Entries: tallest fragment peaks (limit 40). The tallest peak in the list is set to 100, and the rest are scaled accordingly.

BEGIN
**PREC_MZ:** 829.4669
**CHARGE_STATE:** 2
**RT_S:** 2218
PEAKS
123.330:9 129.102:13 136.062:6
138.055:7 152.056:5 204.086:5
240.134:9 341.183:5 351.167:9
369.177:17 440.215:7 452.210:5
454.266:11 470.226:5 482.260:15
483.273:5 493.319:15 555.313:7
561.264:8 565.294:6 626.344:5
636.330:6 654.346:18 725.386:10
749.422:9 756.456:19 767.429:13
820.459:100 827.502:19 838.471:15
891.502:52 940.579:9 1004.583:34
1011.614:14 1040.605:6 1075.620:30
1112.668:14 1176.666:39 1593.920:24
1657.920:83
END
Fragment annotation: y7 = 820.459; precursor = 1657.920; y8 = 891.502; y11 = 1176.666; y9 = 1004.583; y10 = 1075.620; y8-CH4SO = 827.502; b6 = 654.346; b3 = 369.177; b4 = 482.260; b8 = 838.471; y11-CH4SO = 1112.668; y10-CH4SO = 1011.614; b7 = 767.429; y1-H2O = 129.102; a4 = 454.266; b3-H2O = 351.167; b7-H2O = 749.422; b2 = 240.134; y9-CH4SO = 940.579; b6-H2O = 636.330; b5-H2O = 565.294; a3 = 341.183
Interpretation: [Gln->pyro-Glu]-QKEITALAPSTM[Oxidation]KIK
Conf.: confident
Molecular formula: C73H128N18O23S
Theoretical neutral mass: 1656.9120 Da
Precursor error: +4.3 ppm
Explained intensity: 78%
Bonds covered: 7 of 14
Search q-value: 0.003
Precursor neutral mass: 1656.919 Da
Stretches of unproven order: Q1-K2, P9-K15

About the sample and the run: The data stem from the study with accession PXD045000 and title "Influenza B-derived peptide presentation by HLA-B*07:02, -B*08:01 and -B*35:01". Taxon: Homo sapiens. Experimental condition: strain: C1R.B*35:01; material: B-lymphoblastoid cells; genotype: transfected with HLA-B*35:01; treatment: uninfected; extract: HLA class I peptides immunopurified with W6/32 antibody; fraction: pool 9. Undigested sample; no protease applied. Mass spectrometer: Q Exactive.